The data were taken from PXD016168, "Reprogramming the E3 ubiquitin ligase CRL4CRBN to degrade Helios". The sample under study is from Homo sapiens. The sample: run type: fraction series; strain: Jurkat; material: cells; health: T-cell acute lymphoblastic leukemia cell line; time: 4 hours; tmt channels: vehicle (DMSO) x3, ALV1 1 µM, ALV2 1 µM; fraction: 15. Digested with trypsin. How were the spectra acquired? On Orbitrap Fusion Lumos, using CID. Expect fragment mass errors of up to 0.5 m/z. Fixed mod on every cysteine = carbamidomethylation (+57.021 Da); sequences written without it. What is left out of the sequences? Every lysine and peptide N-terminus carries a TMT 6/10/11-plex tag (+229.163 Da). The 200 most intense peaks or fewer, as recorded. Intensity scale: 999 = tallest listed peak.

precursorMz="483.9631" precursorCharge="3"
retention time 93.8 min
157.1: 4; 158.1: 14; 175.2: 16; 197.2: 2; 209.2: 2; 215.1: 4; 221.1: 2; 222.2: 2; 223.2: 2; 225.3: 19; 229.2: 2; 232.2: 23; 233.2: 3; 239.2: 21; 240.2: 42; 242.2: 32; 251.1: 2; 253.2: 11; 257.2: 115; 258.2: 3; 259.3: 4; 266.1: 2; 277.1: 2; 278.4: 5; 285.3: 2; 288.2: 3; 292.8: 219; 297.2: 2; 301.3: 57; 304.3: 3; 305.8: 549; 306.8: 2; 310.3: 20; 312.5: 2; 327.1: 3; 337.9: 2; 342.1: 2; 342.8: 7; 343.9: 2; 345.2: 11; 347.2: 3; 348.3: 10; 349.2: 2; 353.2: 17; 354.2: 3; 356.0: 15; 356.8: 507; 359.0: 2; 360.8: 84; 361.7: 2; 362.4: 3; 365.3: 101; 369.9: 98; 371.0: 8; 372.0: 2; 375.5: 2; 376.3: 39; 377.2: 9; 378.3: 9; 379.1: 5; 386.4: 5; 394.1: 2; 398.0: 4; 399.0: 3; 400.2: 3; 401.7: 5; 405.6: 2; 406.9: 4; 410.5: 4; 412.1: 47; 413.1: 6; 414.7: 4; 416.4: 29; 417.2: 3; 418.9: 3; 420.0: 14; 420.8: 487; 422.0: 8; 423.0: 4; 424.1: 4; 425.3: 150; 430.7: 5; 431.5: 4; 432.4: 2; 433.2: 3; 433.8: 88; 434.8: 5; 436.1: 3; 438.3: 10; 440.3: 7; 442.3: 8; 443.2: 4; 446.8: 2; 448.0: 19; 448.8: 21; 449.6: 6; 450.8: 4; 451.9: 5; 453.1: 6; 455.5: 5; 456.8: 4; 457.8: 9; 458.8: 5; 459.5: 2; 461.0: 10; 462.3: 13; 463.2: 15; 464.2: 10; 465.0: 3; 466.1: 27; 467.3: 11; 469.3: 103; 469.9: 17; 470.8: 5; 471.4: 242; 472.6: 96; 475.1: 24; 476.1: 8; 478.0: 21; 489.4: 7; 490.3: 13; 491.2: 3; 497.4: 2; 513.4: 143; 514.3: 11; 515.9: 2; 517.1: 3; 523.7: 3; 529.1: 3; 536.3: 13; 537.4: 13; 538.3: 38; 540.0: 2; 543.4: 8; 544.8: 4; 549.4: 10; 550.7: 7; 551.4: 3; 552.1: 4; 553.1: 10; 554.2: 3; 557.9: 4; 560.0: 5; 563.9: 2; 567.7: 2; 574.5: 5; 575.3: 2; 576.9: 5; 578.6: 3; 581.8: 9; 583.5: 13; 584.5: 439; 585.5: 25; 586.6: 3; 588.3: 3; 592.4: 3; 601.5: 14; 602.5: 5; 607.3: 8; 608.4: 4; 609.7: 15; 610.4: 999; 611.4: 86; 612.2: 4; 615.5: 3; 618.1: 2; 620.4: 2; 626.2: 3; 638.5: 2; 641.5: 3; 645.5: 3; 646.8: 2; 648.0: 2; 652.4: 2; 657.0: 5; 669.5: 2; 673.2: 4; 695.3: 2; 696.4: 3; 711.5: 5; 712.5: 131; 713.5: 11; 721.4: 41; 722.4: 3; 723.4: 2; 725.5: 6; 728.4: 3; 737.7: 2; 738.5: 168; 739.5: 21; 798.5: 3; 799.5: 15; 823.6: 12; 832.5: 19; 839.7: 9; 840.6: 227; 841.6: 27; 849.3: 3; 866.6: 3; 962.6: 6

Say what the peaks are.
y2 at 232.2; y4 at 416.4; y5 at 513.4; y5++ at 257.2; y6 at 610.4; y6++ at 305.8; y7 at 738.5; y7++ at 369.9; y8++ at 433.8; b1 at 301.3; b3 at 471.4; b4 at 584.5; b4++ at 292.8; b5 at 712.5; b5++ at 356.8; b6 at 840.6; b6++ at 420.8; b7++ at 469.3; y7-NH3 at 721.4; prec-H2O+++ at 478.0; y5 isotope at 514.3; b4 isotope at 585.5; y6 isotope at 611.4; b5 isotope at 713.5; y7-NH3 isotope at 722.4; y7 isotope at 739.5; b6 isotope at 841.6

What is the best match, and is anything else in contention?
AGLLQQPPALGR
Confidence: 99%
Other candidates: none in contention